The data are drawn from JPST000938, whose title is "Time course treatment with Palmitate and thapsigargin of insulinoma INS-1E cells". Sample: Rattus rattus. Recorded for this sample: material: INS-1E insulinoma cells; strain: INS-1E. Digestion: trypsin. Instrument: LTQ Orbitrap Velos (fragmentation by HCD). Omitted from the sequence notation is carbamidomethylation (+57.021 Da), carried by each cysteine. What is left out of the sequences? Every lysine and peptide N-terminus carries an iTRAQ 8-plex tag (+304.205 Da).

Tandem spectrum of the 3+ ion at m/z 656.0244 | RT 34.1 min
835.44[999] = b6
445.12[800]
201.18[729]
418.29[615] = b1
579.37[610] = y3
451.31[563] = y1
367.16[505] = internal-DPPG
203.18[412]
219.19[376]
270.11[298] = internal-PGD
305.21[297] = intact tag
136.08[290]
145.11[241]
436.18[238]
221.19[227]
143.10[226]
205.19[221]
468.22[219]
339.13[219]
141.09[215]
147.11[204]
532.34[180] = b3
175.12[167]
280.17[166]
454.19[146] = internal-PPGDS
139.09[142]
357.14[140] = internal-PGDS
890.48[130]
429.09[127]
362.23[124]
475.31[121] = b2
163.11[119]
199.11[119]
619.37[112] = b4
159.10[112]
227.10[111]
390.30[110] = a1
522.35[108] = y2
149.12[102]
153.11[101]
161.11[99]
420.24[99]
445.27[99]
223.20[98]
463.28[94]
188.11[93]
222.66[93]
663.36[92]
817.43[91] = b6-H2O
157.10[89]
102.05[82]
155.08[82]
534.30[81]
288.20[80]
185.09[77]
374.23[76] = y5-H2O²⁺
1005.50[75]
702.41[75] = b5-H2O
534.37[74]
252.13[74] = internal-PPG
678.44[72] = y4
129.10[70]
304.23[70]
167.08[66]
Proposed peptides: {"IGGSTDPPGDSVGAK": "secure, 99%"}
Mods: only the fixed ones | Formula: C70[13C]14H140N22[15N]2O29 | Error: -5.8 ppm | Bonds covered: 9 of 14 | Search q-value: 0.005 | Measured neutral mass: 1965.051 Da